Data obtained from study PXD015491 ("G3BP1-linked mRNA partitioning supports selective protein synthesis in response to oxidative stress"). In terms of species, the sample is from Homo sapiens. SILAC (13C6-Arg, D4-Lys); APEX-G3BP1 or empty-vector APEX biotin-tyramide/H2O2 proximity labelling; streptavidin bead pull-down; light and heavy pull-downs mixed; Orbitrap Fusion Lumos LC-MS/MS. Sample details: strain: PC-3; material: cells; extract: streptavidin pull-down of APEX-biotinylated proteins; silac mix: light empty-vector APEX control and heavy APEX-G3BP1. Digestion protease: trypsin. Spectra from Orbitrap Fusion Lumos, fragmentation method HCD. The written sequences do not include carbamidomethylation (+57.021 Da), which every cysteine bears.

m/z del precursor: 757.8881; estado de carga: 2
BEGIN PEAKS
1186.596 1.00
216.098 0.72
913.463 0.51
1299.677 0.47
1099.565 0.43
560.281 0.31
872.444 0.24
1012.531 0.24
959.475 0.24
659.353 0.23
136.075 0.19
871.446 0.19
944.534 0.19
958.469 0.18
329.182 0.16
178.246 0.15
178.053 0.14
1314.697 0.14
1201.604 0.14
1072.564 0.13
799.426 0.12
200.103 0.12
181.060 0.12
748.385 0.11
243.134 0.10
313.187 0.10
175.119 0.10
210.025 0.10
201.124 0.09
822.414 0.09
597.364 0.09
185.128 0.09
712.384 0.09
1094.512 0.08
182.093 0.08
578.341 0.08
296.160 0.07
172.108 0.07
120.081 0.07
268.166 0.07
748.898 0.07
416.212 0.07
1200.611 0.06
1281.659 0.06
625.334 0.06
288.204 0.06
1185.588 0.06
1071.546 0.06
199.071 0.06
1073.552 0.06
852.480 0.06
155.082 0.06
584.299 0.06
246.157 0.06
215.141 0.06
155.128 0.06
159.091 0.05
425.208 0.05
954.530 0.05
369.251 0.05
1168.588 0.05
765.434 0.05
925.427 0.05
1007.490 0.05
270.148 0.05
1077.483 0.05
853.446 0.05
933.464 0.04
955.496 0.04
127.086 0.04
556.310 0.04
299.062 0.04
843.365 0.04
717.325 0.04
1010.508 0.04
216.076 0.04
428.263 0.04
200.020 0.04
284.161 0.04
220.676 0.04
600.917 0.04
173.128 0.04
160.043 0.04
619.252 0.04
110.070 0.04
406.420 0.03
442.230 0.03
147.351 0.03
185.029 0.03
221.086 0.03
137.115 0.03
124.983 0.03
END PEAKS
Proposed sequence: SQISSVNSDVEALR[+10.0083]
Probability correct: 99%
Other possibilities: n/a
Precursor error: +0.3 ppm
Matched intensity: 43%
Bond coverage: 10 of 13
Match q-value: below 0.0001
Protein: Myosin phosphatase Rho-interacting protein (MPRIP, Q6WCQ1)
Observed mass: 1513.762 Da
Order taken from the database: S1-Q2, V10-E11, A12-L13
Ion assignments:
- internal IS-28, 173.128
- y1, 185.128
- b2-17, 199.071
- internal IS, 201.124
- b2, 216.098
- b3, 329.182
- y3, 369.251
- b4, 416.212
- b6-18, 584.299
- y5, 597.364
- y6, 712.384
- y7, 799.426
- y8, 913.463
- y9, 1012.531
- y10, 1099.565
- y11-18, 1168.588
- y11, 1186.596
- y12-18, 1281.659
- y12, 1299.677